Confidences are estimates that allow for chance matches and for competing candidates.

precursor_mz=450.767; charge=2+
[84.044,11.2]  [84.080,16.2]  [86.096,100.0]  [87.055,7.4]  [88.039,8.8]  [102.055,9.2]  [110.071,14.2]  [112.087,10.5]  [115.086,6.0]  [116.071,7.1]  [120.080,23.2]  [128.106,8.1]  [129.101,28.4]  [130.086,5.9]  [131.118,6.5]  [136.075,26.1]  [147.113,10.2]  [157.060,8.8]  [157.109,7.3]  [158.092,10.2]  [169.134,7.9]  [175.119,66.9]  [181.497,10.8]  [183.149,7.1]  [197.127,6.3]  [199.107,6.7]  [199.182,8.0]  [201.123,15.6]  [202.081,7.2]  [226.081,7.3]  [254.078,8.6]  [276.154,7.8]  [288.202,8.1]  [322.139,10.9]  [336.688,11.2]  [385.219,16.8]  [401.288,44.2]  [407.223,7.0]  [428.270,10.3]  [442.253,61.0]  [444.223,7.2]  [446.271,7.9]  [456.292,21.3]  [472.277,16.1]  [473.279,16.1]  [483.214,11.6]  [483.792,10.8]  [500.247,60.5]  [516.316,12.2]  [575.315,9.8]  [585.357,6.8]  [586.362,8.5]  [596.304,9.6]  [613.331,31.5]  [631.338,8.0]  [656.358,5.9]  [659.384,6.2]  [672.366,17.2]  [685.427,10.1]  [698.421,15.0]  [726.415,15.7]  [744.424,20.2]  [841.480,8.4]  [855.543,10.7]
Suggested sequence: RLDDLLR - very strong
Modified residues: none | Molecular formula: C38H69N13O12 | Monoisotopic mass: 899.5189 Da | Intensity explained: 51% | Residues the ladder does not order: none
Labelled peaks: 175.119 (y1 +R); 288.202 (y2 +L); 401.288 (y3 +L); 516.316 (y4 +D); 631.338 (y5 +D); 744.424 (y6 +L); 385.219 (b3 +RLD); 500.247 (b4 +D); 613.331 (b5 +L); 726.415 (b6 +L); 157.109 (y1-H2O); 158.092 (y1-NH3); 596.304 (b5-NH3); 698.421 (a6); 442.253 (precursor-NH3++); 86.096 (L/I immonium); 88.039 (D immonium); 112.087 (R-NH3 immonium)

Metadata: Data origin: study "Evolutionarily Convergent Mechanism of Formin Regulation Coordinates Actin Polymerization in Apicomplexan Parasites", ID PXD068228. Sample source (organism): Toxoplasma gondii ME49. Sample conditions: strain: ME49; extract: in-gel tryptic digest. The proteins had been digested by trypsin. Spectra from Orbitrap Eclipse.